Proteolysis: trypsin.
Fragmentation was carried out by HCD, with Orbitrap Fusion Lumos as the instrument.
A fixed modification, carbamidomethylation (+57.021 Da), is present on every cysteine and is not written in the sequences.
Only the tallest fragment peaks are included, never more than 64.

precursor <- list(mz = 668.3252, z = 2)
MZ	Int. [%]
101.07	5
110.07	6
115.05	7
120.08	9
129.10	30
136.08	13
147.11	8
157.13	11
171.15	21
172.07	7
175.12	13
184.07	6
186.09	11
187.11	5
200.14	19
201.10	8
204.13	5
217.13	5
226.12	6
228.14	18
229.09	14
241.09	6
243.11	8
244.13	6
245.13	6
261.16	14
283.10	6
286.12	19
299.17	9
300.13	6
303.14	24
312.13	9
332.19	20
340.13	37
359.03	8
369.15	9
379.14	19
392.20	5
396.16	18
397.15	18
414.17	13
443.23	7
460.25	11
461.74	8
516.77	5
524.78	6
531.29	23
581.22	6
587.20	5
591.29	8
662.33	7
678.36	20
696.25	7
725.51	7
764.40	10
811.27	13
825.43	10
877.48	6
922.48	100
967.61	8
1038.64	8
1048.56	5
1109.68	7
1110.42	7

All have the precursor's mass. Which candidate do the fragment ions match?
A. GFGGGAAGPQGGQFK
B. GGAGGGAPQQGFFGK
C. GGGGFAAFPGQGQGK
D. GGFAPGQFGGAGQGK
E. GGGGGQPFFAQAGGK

(E)
Matched b and y ion counts: 1 for A, 6 for B, 6 for C, 5 for D and 15 for E.

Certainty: 99%
Fragment matches:
Imm-Q	101.07
b2+	115.05
Imm-F	120.08
y1-H2O+	129.10
y1+	147.11
b3+	172.07
int GQ	186.09
y2-NH3+	187.11
a4+	201.10
y2+	204.13
int PF-CO	217.13
int QP	226.12
b4+	229.09
int GGQ	243.11
y3-NH3+	244.13
int PF	245.13
y3+	261.16
b5+	286.12
int GGGQ	300.13
y4+	332.19
int PFF	392.20
b6-H2O+	396.16
b6-NH3+	397.15
b6+	414.17
y5-NH3+	443.23
y5+	460.25
y9++	461.74
y6+	531.29
int PFFAQ	591.29
int PFFAQA	662.33
y7+	678.36
y8+	825.43
y9+	922.48
Probably mixed in: NLAAGANPIVLRK, charge 2, m/z 668.91; its peaks: b2+ 228.14, b3+ 299.17, y6+ 725.51, y9+ 967.61, y10+ 1038.64, y11+ 1109.68